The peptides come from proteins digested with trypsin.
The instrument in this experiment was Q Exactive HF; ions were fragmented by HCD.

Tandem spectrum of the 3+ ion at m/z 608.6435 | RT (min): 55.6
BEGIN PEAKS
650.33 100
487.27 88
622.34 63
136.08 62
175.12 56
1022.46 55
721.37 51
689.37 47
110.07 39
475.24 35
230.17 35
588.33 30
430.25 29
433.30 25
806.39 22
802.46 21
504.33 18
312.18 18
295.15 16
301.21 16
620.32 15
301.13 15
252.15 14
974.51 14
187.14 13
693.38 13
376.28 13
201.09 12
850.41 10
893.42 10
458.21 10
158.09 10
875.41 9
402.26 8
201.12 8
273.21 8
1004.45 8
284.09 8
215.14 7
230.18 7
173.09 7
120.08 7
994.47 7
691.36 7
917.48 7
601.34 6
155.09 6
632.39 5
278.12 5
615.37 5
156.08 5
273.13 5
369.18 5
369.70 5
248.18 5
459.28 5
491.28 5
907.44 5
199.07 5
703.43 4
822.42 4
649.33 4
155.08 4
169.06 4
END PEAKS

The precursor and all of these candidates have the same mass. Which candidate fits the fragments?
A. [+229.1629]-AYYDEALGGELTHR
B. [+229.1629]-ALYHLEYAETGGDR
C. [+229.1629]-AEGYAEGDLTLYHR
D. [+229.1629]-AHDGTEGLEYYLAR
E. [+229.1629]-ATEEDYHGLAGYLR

Answer: C ([+229.1629]-AEGYAEGDLTLYHR). Matches (b and y ions) = 3 for A, 2 for B, 16 for C, 2 for D and 3 for E.

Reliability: secure, 99%
Annotation:
110.07 → H immonium
136.08 → Y immonium
158.09 → y1-NH3
173.09 → int AE-CO
175.12 → y1
187.14 → int LT-CO
201.09 → int AE
215.14 → int LT
230.17 → cleaved tag
273.13 → int YH-CO
273.21 → a1
295.15 → y2-NH3
301.13 → int YH
301.21 → b1
312.18 → y2
402.26 → a2
430.25 → b2
458.21 → y3-NH3
459.28 → a3
475.24 → y3
487.27 → b3
588.33 → y4
622.34 → a4
650.33 → b4
689.37 → y5
693.38 → a5
721.37 → b5
802.46 → y6
822.42 → a6
850.41 → b6
907.44 → b7
917.48 → y7
974.51 → y8
994.47 → a8
1004.45 → b8-H2O
1022.46 → b8